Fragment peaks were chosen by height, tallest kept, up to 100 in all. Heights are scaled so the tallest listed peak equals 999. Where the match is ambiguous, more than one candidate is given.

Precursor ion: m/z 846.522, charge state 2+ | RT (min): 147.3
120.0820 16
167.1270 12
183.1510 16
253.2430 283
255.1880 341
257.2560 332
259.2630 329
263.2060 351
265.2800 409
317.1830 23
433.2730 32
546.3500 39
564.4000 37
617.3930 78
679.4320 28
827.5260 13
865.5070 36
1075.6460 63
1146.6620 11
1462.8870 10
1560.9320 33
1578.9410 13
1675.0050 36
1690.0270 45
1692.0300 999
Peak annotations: y2 = 564.4000, y3 = 679.4320, y4 = 865.5070, y6 = 1075.6460, y7 = 1146.6620, b1 = 433.2730, b2 = 546.3500, b3 = 617.3930, b5 = 827.5260, b8 = 1560.9320, precursor = 1692.0300
Best hit: [TMTpro]-QLAPIWDK[TMTpro]L 90%
PTMs: a TMTpro tag on the N-terminus and a TMTpro tag on K8
Chemical formula: C68[13C]14H132N14[15N]4O19
Matched intensity: 38%
Backbone bonds with an ion: 7 of 8
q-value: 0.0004
Measured neutral mass: 1691.029 Da
Cleavage: one end was not made by the enzyme
Order not fixed by the main ion series: P4-I5

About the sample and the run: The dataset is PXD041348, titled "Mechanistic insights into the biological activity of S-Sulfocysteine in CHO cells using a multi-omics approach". Organism(s): Cricetulus griseus. Conditions of this sample: run type: fraction series; strain: CHO-K1 GS; material: cells; extract: tryptic peptides, high pH reversed-phase fraction; fraction: fraction 4. Proteins were cut into peptides with trypsin. Instrument used: timsTOF Pro.